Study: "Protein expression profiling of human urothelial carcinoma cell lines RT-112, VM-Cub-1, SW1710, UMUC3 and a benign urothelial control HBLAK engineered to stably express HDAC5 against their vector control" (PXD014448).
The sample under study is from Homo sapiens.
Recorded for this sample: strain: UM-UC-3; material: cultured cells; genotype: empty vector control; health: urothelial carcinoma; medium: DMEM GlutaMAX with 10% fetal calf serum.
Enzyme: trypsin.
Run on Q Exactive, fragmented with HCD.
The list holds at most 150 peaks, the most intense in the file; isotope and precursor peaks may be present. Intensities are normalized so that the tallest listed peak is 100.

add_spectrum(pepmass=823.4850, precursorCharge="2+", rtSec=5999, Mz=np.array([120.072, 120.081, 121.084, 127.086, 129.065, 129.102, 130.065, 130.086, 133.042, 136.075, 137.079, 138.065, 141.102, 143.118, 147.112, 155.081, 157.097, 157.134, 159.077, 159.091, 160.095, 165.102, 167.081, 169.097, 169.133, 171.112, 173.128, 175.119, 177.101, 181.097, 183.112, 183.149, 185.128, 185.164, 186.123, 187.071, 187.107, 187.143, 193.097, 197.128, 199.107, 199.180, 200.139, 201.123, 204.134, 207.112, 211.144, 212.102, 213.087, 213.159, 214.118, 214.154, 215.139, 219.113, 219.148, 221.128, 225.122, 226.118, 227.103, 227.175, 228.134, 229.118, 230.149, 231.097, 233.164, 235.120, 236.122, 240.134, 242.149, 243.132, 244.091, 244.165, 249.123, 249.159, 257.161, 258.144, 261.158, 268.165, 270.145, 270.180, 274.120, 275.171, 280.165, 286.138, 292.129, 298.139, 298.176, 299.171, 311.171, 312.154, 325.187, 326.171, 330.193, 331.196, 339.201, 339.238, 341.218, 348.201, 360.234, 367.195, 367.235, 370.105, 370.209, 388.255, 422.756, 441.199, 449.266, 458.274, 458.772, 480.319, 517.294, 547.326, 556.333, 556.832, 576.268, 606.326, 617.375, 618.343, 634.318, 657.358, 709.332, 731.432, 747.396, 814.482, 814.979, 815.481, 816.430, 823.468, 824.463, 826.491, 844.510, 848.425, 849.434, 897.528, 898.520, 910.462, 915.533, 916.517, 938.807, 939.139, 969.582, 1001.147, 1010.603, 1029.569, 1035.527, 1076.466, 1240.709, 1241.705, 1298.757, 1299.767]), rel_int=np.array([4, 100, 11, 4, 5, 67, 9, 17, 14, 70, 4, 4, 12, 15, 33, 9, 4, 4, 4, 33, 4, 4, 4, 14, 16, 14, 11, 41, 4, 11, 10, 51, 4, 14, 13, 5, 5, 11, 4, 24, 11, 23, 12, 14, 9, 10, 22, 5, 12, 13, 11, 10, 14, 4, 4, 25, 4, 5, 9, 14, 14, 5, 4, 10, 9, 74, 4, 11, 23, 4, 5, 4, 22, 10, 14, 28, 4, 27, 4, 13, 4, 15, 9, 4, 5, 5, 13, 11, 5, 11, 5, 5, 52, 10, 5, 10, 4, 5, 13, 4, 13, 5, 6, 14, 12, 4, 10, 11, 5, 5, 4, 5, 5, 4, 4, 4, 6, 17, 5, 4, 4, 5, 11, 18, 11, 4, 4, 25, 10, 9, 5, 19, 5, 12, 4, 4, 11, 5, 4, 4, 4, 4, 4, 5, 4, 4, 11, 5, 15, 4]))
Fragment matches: 147.112 = y1 +K, 275.171 = y2 +Q, 388.255 = y3 +L, 517.294 = y4 +E, 618.343 = y5 +T, 731.432 = y6 +I, 916.517 = y8 +NA, 1298.757 = y12, 235.120 = b2 +HP, 348.201 = b3 +I, 617.375 = b6 +GVL, 844.510 = b8 +LN, 422.756 = b8^2+, 915.533 = b9 +A, 458.274 = b9^2+, 129.102 = y1-H2O, 130.086 = y1-NH3, 257.161 = y2-H2O, 258.144 = y2-NH3, 330.193 = b3-H2O, 826.491 = b8-H2O, 897.528 = b9-H2O, 898.520 = b9-NH3, 449.266 = b9-H2O^2+, 1010.603 = b10-H2O, 556.333 = b11-H2O^2+, 1240.709 = b12-H2O, 814.482 = p-H2O^2+, 268.165 = int PIG, 270.180 = int IGV, 299.171 = int LNA, 341.218 = int LLN, 367.235 = int PIGV, 480.319 = int PIGVL, 236.122 = b2 isotope, 331.196 = b3-H2O isotope, 458.772 = b9^2+ isotope, 556.832 = b11-H2O^2+ isotope, 814.979 = p-H2O^2+ isotope, 815.481 = p-H2O^2+ 2nd isotope, 1241.705 = b12-H2O isotope, 1299.767 = y12 isotope
Best candidate: HPIGVLLNAITELQK
Probability: 99%
Modified residues: none
Formula: C75H128N20O21
Error: -0.5 ppm
Share of listed intensity explained: 34%
Bonds covered: 11 of 14
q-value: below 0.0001
Protein: Protein MEMO1 (MEMO1, Q9Y316)
Taxon: Homo sapiens
Order taken from the database: H1-P2, G4-L6